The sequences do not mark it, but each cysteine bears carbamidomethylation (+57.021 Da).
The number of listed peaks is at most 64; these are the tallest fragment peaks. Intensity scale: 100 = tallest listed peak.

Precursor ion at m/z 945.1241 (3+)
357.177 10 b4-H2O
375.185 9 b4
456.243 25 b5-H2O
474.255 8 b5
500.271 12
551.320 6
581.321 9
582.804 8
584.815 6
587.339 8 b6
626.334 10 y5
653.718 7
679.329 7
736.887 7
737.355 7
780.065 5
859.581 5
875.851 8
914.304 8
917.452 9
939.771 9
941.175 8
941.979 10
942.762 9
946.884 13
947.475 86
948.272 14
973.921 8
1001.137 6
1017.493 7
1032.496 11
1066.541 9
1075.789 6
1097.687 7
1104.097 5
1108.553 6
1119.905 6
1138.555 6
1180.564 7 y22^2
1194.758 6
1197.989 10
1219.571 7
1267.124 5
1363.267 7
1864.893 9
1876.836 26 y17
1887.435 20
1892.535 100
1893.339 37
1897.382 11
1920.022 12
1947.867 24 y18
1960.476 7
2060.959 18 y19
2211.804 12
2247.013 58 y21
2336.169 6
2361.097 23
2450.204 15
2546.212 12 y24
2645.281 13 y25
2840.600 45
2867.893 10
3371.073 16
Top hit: STVSVLGELAAEM(+15.99)GGAFDATFHSHLNR, probability 0.90
Theoretical neutral mass: 2832.3501 Da
Backbone bonds with an ion: 9 of 26
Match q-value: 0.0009
Protein: Mitotic checkpoint serine/threonine-protein kinase BUB1 beta (Bub1b, Q9Z1S0)
Precursor neutral mass: 2832.350 Da
Order taken from the database: S1-T2, G7-E8, A11-H22, S23-R27

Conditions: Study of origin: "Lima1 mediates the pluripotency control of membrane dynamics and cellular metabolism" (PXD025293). The sample is from Mus musculus. Sample conditions: treatment: proximity-dependent biotinylation of Lima1 interactors; extract: anti-biotin antibody enrichment of biotinylated peptides. Proteins were cut into peptides with trypsin. The spectra were recorded on timsTOF Pro. Processing: isotope clusters collapsed and converted to charge 1; other peaks left as measured.